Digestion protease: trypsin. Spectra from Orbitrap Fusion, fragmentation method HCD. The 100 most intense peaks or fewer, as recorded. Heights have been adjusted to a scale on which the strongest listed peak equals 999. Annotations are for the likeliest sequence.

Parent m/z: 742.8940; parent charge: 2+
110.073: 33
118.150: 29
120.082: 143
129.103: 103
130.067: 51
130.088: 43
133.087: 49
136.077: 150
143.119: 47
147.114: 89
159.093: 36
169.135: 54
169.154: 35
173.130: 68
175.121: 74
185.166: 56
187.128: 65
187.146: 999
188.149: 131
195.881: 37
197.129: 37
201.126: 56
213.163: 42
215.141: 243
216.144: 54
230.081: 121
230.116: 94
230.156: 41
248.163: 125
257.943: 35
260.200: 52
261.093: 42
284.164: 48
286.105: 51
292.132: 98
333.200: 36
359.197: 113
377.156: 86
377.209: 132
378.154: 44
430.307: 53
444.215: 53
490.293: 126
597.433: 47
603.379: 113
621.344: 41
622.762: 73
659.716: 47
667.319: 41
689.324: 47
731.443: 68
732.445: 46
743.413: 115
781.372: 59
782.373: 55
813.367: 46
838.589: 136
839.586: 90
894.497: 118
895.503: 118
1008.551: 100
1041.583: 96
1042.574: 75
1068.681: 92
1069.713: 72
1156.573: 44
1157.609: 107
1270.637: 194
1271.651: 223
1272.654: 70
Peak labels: 147.114 (y1+ +K); 248.163 (y2+ +T); 377.209 (y3+ +E); 490.293 (y4+ +I); 603.379 (y5+ +L); 731.443 (y6+ +Q); 894.497 (y7+ +Y); 1041.583 (y8+ +F); 1270.637 (y10+ +ND); 215.141 (b2+ +TL); 444.215 (b4+ +ND); 129.103 (y1-H2O+); 130.088 (y1-NH3+); 230.156 (y2-H2O+); 359.197 (y3-H2O+); 197.129 (b2-H2O+); 187.146 (a2+); 230.081 (internal ND); 292.132 (internal YQ); 120.082 (imm(F)); 136.077 (imm(Y)); 188.149 (a2+ 13C); 216.144 (b2+ 13C); 732.445 (y6+ 13C); 895.503 (y7+ 13C); 1271.651 (y10+ 13C); 1272.654 (y10+ 13C2)
ID: TLNDFYQLIETK 99%
Elemental formula: C68H105N15O22 | Error: +11.8 ppm | Intensity explained: 60% | Backbone bonds with an ion: 9 of 11 | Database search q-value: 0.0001 | Precursor neutral mass: 1483.773 Da | Residues whose order the peaks leave open: T1-L2, N3-D4